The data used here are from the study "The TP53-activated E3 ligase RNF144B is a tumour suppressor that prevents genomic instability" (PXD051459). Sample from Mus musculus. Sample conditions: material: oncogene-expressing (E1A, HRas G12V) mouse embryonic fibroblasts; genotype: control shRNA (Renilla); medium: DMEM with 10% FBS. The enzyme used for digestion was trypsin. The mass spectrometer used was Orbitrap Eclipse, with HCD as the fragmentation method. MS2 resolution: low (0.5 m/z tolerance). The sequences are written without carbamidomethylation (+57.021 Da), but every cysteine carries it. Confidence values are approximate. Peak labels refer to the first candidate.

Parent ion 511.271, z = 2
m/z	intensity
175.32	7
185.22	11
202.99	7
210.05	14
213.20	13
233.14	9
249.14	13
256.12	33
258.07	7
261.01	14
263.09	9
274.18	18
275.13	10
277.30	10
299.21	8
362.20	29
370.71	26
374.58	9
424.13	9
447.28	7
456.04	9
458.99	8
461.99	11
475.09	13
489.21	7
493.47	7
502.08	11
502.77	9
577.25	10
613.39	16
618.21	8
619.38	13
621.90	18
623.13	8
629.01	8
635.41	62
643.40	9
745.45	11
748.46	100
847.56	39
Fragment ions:
y3 +SQK 362.20
y4 +L 475.09
y5 +C 635.41
y6 +L 748.46
y7 +V 847.56
b2 +SS 175.32
b3 +V 274.18
y2-NH3 258.07
y8-H2O^2 458.99
b3-H2O 256.12
Peptide call: SSVLCLSQK (0.99)
Modified residues: only the fixed ones
Bond coverage: 5 of 8
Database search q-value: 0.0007
Protein match: Transforming acidic coiled-coil-containing protein 3 (Tacc3, Q9JJ11)
Residues: 33-41
Residues the ladder does not order: S7-K9